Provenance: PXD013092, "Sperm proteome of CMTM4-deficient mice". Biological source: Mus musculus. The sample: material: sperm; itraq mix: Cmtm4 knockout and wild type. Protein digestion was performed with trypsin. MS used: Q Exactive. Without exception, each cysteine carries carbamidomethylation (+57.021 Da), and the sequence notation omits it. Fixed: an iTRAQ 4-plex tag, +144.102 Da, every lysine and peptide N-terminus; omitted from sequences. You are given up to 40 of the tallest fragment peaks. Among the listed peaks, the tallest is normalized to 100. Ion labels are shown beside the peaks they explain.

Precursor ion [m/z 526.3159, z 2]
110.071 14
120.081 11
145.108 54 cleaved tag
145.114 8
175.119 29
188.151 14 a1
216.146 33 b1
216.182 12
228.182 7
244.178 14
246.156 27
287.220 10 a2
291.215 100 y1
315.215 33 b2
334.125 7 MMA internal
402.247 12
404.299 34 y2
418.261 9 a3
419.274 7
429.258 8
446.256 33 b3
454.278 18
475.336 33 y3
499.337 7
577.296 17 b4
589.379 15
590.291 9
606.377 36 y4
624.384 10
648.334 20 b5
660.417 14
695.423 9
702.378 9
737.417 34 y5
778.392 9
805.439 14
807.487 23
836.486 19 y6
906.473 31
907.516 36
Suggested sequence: AVMMAIK
Posterior probability: 0.99
Chemical formula: C41[13C]6H86N10[15N]2O10S2
Calculated monoisotopic mass: 1050.6173 Da
Explained intensity: 58%
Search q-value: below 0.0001
Taxon: Mus musculus
Observed mass: 1050.617 Da